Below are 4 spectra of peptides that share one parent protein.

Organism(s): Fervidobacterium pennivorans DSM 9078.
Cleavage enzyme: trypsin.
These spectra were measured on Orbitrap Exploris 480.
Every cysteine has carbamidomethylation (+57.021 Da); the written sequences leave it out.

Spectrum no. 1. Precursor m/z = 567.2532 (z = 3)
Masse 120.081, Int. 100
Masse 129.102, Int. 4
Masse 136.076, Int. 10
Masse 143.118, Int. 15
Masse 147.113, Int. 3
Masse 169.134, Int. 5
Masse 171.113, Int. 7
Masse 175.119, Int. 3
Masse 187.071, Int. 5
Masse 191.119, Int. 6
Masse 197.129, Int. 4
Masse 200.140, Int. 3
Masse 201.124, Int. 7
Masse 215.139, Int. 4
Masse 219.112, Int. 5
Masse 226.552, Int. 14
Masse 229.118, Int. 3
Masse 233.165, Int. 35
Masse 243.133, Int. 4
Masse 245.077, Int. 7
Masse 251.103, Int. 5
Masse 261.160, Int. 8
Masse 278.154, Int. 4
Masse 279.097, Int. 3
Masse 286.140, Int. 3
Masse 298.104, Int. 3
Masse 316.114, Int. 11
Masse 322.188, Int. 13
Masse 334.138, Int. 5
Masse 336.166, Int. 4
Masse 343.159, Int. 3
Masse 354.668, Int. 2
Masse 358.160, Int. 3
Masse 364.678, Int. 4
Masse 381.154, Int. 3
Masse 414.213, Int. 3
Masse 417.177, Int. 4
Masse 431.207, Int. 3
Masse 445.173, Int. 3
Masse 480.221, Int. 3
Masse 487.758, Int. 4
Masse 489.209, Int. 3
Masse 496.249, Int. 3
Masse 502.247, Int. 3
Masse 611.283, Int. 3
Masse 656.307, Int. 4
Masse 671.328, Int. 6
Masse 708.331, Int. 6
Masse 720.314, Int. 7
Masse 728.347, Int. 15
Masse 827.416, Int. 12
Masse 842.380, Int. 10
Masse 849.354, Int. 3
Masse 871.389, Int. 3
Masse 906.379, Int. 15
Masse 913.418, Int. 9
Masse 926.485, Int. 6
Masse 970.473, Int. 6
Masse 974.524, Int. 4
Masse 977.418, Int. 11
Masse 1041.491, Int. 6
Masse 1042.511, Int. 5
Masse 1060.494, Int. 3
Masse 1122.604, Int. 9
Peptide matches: {"FLEDAFAGESMAHM[+15.9949]K": 0.90, "FLEDAFAGESM[+15.9949]AHMK": 0.05}
Peaks accounted for, assuming the first: 147.113 y1, 431.207 y3, 502.247 y4, 720.314 y6, 849.354 y7, 906.379 y8, 977.418 y9, 489.209 y9^2, 261.160 b2, 129.102 y1-H2O, 842.380 y8-CH4SO, 445.173 y8-NH3^2, 913.418 y9-CH4SO, 233.165 a2, 298.104 internal EDA-H2O, 316.114 internal EDA, 334.138 internal DAF, 358.160 internal LED, 120.081 imm. F

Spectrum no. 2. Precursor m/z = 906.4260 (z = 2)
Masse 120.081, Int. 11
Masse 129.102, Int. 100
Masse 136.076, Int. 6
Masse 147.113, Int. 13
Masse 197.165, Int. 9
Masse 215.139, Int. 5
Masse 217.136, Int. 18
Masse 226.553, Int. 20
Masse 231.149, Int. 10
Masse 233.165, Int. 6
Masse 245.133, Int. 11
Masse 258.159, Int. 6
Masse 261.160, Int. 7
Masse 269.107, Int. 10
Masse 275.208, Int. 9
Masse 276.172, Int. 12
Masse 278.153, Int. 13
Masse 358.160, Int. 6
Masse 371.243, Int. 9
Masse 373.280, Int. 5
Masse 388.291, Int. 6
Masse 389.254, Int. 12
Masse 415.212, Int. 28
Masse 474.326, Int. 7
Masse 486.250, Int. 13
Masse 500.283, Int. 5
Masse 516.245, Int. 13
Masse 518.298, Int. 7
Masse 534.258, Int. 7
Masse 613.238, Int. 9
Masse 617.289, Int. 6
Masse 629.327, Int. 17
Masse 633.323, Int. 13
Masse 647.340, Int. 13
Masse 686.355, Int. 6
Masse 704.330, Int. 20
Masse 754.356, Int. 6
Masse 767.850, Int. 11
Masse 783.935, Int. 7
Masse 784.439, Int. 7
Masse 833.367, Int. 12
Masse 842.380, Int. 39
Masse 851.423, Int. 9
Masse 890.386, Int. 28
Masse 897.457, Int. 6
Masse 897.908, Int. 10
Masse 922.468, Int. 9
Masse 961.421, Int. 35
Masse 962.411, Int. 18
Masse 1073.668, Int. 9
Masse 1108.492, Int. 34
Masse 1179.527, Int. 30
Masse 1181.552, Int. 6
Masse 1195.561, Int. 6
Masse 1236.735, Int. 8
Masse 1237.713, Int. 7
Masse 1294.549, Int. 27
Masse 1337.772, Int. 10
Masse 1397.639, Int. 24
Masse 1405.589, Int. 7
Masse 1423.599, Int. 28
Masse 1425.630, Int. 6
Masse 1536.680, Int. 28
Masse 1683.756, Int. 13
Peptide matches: {"KFLEDAFAGESMAHMK": 0.99}
Peaks accounted for: 147.113 y1, 278.153 y2, 415.212 y3, 486.250 y4, 617.289 y5, 704.330 y6, 833.367 y7, 890.386 y8, 961.421 y9, 1108.492 y10, 1179.527 y11, 1294.549 y12, 1423.599 y13, 1536.680 y14, 1683.756 y15, 842.380 y15^2, 276.172 b2, 389.254 b3, 518.298 b4, 633.323 b5, 851.423 b7, 922.468 b8, 1195.561 b11, 1397.639 b13, 767.850 b14^2, 129.102 y1-H2O, 1405.589 y13-H2O, 258.159 b2-H2O, 371.243 b3-H2O, 500.283 b4-H2O, 686.355 b6-H2O, 897.908 p-NH3^2, 233.165 internal FL-CO, 261.160 internal FL, 269.107 internal HM, 358.160 internal LED, 120.081 imm. F

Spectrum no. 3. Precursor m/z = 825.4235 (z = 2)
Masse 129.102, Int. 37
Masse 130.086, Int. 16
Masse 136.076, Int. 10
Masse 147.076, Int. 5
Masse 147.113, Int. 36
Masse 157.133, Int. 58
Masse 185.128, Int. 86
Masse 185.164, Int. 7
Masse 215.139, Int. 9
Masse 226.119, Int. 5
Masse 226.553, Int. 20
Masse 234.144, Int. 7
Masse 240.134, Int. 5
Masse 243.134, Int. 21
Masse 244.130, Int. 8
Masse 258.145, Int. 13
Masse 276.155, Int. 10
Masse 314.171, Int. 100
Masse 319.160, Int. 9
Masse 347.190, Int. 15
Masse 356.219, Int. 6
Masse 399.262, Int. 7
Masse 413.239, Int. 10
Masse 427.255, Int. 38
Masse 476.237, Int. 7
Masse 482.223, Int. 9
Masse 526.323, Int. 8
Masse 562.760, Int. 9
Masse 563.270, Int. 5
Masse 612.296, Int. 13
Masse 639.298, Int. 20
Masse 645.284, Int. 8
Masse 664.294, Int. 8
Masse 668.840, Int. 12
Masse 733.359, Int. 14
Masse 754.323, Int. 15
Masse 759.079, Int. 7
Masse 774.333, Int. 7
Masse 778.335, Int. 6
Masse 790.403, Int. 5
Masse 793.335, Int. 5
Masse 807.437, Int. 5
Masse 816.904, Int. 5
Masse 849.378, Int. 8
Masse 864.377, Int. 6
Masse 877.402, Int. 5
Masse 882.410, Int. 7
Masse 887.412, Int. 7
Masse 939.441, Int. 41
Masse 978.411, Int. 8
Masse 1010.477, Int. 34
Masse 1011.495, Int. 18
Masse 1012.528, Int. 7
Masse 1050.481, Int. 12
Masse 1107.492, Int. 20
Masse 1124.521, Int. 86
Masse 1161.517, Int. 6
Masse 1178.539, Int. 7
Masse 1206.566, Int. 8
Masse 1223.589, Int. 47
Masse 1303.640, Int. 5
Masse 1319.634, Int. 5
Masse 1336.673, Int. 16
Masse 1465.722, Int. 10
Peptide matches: {"ALELVNAGKDYEAEK": 0.99}
Peaks accounted for: 147.113 y1, 276.155 y2, 347.190 y3, 476.237 y4, 639.298 y5, 754.323 y6, 939.441 y8, 1010.477 y9, 1124.521 y10, 562.760 y10^2, 1223.589 y11, 612.296 y11^2, 1336.673 y12, 668.840 y12^2, 1465.722 y13, 733.359 y13^2, 185.128 b2, 314.171 b3, 427.255 b4, 526.323 b5, 1303.640 b12, 129.102 y1-H2O, 130.086 y1-NH3, 258.145 y2-H2O, 1107.492 y10-NH3, 1206.566 y11-NH3, 157.133 a2, 399.262 a4, 816.904 p-NH3^2, 215.139 internal LE-CO, 243.134 internal LE, 244.130 internal KD, 356.219 internal LEL, 136.076 imm. Y

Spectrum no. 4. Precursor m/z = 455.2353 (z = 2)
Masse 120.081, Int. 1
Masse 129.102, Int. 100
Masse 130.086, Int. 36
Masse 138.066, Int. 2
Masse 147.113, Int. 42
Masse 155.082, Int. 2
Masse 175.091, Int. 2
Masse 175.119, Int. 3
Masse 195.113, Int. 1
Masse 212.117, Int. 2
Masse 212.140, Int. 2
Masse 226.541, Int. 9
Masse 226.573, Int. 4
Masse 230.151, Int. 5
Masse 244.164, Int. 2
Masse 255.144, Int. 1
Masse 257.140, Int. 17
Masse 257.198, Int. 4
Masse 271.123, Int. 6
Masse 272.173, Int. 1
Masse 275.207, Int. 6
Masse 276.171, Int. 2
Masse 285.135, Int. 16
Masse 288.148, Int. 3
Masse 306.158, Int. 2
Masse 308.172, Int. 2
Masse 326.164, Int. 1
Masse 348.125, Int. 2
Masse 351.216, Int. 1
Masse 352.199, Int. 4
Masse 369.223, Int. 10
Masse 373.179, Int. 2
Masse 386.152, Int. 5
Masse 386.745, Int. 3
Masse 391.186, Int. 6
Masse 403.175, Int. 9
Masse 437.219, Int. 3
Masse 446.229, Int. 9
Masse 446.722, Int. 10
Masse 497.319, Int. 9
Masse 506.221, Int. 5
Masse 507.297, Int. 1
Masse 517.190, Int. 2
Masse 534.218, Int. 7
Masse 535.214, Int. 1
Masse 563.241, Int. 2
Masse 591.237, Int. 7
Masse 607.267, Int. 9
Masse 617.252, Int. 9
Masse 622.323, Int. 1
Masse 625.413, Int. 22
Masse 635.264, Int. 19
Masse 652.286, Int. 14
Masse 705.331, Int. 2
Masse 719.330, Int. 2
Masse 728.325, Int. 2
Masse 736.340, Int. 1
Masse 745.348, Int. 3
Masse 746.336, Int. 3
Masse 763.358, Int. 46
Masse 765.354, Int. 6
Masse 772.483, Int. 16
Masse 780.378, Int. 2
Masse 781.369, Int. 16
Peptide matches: {"MRDMTKK": 0.98}
Peaks accounted for: 147.113 y1, 275.207 y2, 507.297 y4, 622.323 y5, 288.148 b2, 403.175 b3, 534.218 b4, 635.264 b5, 763.358 b6, 129.102 y1-H2O, 130.086 y1-NH3, 257.198 y2-H2O, 271.123 b2-NH3, 386.152 b3-NH3, 517.190 b4-NH3, 617.252 b5-H2O, 745.348 b6-H2O, 746.336 b6-NH3, 373.179 b6-H2O^2, 506.221 a4, 607.267 a5, 446.229 p-H2O^2, 446.722 p-NH3^2, 212.140 internal TK-H2O, 230.151 internal TK, 348.125 internal DMT
Probable co-eluting peptide: HFKKPPR (2+, m/z 455.27): 175.119 y1, 272.173 y2, 285.135 b2, 369.223 y3, 497.319 y4, 625.413 y5, 772.483 y6

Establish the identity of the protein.
Rubrerythrin (Ferpe_0520, H9UAW5).

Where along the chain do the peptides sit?
MRDMTKK (1-7), KFLEDAFAGESMAHMK (7-22), FLEDAFAGESMAHMK (8-22), ALELVNAGKDYEAEK (121-135).

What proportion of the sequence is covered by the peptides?
37 of the 167 residues, or 22%.